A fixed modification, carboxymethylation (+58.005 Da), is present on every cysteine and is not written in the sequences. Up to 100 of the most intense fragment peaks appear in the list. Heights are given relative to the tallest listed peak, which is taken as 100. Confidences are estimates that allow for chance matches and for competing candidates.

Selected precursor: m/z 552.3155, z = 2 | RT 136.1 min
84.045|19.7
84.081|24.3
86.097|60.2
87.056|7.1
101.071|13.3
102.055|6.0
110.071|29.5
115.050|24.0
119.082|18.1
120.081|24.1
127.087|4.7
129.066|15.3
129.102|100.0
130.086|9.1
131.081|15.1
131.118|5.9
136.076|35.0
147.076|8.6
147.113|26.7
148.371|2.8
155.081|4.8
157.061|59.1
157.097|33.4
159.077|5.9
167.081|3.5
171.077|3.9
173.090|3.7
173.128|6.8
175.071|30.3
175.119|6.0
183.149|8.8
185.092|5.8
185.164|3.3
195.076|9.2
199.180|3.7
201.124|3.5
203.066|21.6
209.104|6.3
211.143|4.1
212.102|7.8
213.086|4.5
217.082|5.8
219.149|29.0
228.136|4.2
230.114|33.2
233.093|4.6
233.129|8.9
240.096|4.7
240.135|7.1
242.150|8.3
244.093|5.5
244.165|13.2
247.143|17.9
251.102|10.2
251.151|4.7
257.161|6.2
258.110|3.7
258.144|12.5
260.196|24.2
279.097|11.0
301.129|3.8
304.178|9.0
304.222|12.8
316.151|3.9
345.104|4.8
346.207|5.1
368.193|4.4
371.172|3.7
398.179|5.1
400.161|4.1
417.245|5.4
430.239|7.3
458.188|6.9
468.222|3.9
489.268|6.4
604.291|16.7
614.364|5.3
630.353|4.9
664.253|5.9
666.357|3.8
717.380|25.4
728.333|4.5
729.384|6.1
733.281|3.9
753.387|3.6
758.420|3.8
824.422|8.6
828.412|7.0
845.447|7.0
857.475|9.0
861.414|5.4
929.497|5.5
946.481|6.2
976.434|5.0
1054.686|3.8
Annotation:
* 84.045 = imm Q-NH3
* 84.081 = imm K-NH3
* 87.056 = imm N
* 101.071 = imm Q
* 120.081 = imm F
* 129.102 = y1-H2O
* 130.086 = y1-NH3
* 147.113 = y1
* 219.149 = a2
* 247.143 = b2
* 257.161 = y2-H2O
* 258.144 = y2-NH3
* 346.207 = b3
* 417.245 = y4
* 630.353 = y6
* 758.420 = b7
* 857.475 = y8
Best match: FVVQNVAAQK, probability 90%
Modifications: none
Elemental formula: C50H82N14O14
Explained intensity: 28%
Bonds covered: 6 of 9
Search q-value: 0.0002
Protein match: Heat shock protein 105 kDa (HSPH1, F7IPT8)
Species: Callithrix jacchus
Observed mass: 1102.616 Da
Probable second peptide in the scan: GVTQIDNDLK (2+), giving b2 157.097, y2 260.196, y4 489.268, y5 604.291, y6 717.380, y8 946.481

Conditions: The study's record names Callithrix jacchus and Mus musculus. Experimental condition: health: normal; time: adult; extract: postsynaptic density fraction. The peptides come from proteins digested with trypsin. Tandem mass spectra were obtained on Q Exactive HF-X by means of HCD fragmentation.